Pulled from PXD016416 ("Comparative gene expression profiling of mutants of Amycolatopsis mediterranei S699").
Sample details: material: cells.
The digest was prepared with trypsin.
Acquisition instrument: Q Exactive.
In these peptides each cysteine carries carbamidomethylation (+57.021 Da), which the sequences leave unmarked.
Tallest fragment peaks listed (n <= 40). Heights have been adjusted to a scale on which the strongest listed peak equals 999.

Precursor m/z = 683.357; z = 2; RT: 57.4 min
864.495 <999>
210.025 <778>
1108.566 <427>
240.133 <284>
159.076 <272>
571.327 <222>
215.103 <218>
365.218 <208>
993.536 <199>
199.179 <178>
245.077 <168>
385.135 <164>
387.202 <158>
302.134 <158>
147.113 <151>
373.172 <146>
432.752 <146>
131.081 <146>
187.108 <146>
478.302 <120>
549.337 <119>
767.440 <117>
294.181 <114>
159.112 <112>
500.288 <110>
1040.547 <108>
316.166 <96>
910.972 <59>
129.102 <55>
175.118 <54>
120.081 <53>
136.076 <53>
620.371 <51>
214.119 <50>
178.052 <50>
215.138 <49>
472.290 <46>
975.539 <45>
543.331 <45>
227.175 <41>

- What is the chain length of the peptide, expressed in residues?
  Its length is 13 residues.

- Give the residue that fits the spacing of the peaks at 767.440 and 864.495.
  For a gap of 97.055, the match is proline (P), with residue mass 97.053.

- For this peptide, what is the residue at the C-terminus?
  Lysine [K].

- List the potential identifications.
  ASVDEPFAALAFK - 0.99

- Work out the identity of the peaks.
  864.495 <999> [y8]
210.025 <778> [n/a]
1108.566 <427> [y10]
240.133 <284> [b3-H2O]
159.076 <272> [b2]
571.327 <222> [int PFAALA]
215.103 <218> [int VD]
365.218 <208> [y3]
993.536 <199> [y9]
199.179 <178> [n/a]
245.077 <168> [int DE]
385.135 <164> [n/a]
387.202 <158> [int PFAA]
302.134 <158> [int SVD]
147.113 <151> [y1]
373.172 <146> [b4]
432.752 <146> [y8++]
131.081 <146> [a2]
187.108 <146> [int SV]
478.302 <120> [y4]
549.337 <119> [y5]
767.440 <117> [y7]
294.181 <114> [y2]
159.112 <112> [int SV-CO]
500.288 <110> [int PFAAL]
1040.547 <108> [n/a]
316.166 <96> [int PFA]
910.972 <59> [n/a]
129.102 <55> [y1-H2O]
175.118 <54> [n/a]
120.081 <53> [immonium F]
136.076 <53> [n/a]
620.371 <51> [y6]
214.119 <50> [n/a]
178.052 <50> [n/a]
215.138 <49> [n/a]
472.290 <46> [n/a]
975.539 <45> [y9-H2O]
543.331 <45> [n/a]
227.175 <41> [n/a]